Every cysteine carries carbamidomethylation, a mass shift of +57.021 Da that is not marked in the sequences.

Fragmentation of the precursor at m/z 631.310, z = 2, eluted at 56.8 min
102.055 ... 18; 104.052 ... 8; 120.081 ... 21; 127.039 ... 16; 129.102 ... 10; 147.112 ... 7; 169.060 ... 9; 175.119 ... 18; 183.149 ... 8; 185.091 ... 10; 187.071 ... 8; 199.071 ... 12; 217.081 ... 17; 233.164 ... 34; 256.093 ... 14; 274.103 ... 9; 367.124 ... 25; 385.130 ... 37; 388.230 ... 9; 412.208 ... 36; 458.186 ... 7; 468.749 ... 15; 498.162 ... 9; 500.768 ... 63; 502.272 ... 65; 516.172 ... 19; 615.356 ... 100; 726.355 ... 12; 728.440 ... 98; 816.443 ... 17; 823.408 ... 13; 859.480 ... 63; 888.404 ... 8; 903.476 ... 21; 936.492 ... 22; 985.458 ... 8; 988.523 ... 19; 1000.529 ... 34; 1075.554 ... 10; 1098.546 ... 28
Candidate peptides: {"EGSEMLINNVR": 0.99}
Modified residues: none | Backbone bonds with an ion: 8 of 10 | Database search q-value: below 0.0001 | Observed mass: 1260.605 Da | Order not fixed by the main ion series: E1-G2, N9-V10
Peak assignments:
| m/z | ion |
|---|---|
| 102.055 | a1 |
| 104.052 | immonium M |
| 169.060 | b2-18 |
| 175.119 | y1 |
| 187.071 | b2 |
| 199.071 | int. SE-18 |
| 217.081 | int. SE |
| 256.093 | b3-18 |
| 274.103 | b3 |
| 385.130 | b4-18 |
| 388.230 | y3 |
| 502.272 | y4 |
| 516.172 | b5-18 |
| 615.356 | y5 |
| 728.440 | y6 |
| 859.480 | y7 |
| 988.523 | y8 |
| 1075.554 | y9 |

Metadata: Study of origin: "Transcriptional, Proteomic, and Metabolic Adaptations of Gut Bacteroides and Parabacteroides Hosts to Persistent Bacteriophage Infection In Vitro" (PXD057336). Protein cleavage by trypsin. For these measurements the instrument was Orbitrap Exploris 480 and fragmentation was done by HCD.